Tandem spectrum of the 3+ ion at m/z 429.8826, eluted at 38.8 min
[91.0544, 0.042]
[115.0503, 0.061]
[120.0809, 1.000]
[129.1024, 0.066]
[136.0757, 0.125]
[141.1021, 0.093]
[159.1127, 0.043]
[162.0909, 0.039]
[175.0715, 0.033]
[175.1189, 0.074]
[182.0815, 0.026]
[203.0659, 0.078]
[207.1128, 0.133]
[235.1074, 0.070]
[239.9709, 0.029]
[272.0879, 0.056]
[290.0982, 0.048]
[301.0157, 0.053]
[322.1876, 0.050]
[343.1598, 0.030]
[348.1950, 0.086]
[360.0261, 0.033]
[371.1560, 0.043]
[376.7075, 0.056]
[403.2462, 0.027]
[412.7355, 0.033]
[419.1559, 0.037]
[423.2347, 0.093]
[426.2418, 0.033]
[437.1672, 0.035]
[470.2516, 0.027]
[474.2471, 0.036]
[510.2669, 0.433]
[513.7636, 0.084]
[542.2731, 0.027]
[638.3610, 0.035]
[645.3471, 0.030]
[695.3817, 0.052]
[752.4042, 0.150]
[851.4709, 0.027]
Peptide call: FSDSVK(+114.04)STFR
Confidence: confident, 99%
Error: +0.4 ppm
Explained intensity: 68%
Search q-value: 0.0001
Taxon: Mus musculus
Stretches of unproven order: F1-S2, D3-S4
Peak identities:
  120.08 F immonium
  175.07 int. SD-28
  175.12 y1
  203.07 int. SD
  207.11 a2
  235.11 b2
  272.09 int. SDS-18
  290.10 int. SDS
  322.19 y2
  376.71 y5(2+)
  419.16 b4-18
  423.23 y3
  426.24 y6(2+)
  437.17 b4
  510.27 y4
  752.40 y5
  851.47 y6

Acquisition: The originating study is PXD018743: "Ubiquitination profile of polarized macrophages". The sample is from Mus musculus. Experimental condition: material: macrophages; treatment: interleukin-4; extract: K-ε-GG ubiquitin remnant peptide enrichment. Proteins were digested with trypsin. The measurements used Q Exactive as the mass spectrometer and HCD for fragmentation.